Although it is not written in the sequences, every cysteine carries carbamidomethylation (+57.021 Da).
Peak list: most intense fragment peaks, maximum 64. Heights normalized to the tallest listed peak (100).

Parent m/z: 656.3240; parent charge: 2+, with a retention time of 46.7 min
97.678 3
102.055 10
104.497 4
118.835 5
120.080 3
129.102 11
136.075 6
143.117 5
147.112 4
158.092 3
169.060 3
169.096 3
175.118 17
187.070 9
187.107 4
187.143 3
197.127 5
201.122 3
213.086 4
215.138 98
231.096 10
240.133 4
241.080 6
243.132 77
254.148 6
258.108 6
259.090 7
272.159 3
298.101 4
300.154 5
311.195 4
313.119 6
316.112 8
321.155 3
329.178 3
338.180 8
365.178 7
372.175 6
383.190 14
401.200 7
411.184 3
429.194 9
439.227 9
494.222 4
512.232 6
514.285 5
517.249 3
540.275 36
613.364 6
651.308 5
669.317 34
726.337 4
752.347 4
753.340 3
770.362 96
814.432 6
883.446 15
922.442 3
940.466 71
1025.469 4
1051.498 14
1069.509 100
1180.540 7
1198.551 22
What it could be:
  IQ[Deamidated]EGLTETTYR (near certain)
Mods: deamidation on Q2 | Chemical formula: C56H90N14O22 | Precursor error: -1.5 ppm | Explained intensity: 84% | Bonds covered: 10 of 10 | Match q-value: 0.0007 | Observed mass: 1310.633 Da | Residues whose order the peaks leave open: none
Labelled peaks: [(102.055, "imm(E)"), (136.075, "imm(Y)"), (158.092, "y_1-NH3"), (169.060, "EG-H2O internal"), (175.118, "y_1"), (187.070, "EG internal"), (213.086, "TE-H2O internal"), (215.138, "a_2"), (231.096, "TE internal"), (241.080, "Q[Deamidated]E-H2O internal"), (243.132, "b_2"), (254.148, "GLT-H2O internal"), (259.090, "Q[Deamidated]E internal"), (272.159, "GLT internal"), (298.101, "Q[Deamidated]EG-H2O internal"), (300.154, "EGL internal"), (316.112, "Q[Deamidated]EG internal"), (321.155, "y_2-NH3"), (338.180, "y_2"), (372.175, "b_3"), (401.200, "a_4"), (411.184, "b_4-H2O"), (429.194, "b_4"), (439.227, "y_3"), (540.275, "y_4"), (651.308, "y_5-H2O"), (669.317, "y_5"), (752.347, "y_6-H2O"), (753.340, "y_6-NH3"), (770.362, "y_6"), (883.446, "y_7"), (940.466, "y_8"), (1051.498, "y_9-H2O"), (1069.509, "y_9"), (1180.540, "y_10-H2O"), (1198.551, "y_10")]

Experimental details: Proteolysis: trypsin. Instrument and fragmentation method: Q Exactive Plus, HCD.